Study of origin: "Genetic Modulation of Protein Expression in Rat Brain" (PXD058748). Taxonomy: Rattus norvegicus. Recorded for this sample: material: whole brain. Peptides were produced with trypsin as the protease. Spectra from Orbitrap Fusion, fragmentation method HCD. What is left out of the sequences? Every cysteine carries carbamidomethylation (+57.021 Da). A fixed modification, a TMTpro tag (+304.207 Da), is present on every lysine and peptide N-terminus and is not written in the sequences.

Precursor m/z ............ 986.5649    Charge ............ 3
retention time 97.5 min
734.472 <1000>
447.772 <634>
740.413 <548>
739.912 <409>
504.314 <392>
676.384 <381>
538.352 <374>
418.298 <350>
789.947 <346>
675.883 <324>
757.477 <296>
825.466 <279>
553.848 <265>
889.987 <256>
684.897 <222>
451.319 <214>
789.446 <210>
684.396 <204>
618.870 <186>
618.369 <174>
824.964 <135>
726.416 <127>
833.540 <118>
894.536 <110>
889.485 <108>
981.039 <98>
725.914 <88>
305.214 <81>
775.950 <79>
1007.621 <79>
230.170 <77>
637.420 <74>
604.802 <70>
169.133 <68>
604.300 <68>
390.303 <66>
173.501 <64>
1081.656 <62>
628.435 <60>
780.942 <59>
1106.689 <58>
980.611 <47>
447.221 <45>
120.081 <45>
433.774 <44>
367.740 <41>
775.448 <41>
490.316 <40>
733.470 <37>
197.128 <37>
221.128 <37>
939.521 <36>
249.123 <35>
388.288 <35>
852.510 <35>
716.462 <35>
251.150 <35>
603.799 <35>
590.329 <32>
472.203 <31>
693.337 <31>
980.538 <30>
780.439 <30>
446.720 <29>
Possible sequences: {"LPLEHLVEDQVAEVTFVPVSK": 0.99}
PTMs: only the fixed ones | Formula: C124[13C]14H223N27[15N]4O39 | Calculated monoisotopic mass: 2956.6771 Da | Explained intensity: 79% | Protein's organism: Rattus norvegicus | Measured neutral mass: 2956.673 Da
Explained peaks: Imm-F at 120.081; int. VP-CO at 169.133; int. VP at 197.128; int. TF-CO at 221.128; int. TF at 249.123; int. HL at 251.150; intact tag at 305.214; y4++ at 367.740; a1 at 390.303; b1 at 418.298; b5++ at 447.772; y1 at 451.319; int. VEDQ at 472.203; b6++ at 504.314; y2 at 538.352; b7++ at 553.848; int. PLEHL at 590.329; b8++ at 618.369; b8++ M+1 at 618.870; b3 at 628.435; y3 at 637.420; b9++ at 675.883; b9++ M+1 at 676.384; y4-H2O at 716.462; y4 at 734.472; b10++ at 739.912; b10++ M+1 at 740.413; b4 at 757.477; b11-H2O++ at 780.439; b11++ at 789.446; b11++ M+1 at 789.947; b12++ at 824.964; y5 at 833.540; b13++ at 889.485; b5 at 894.536; b15-H2O++ at 980.538; y6 at 980.611; b15-NH3++ at 981.039; b6 at 1007.621; y7 at 1081.656; b7 at 1106.689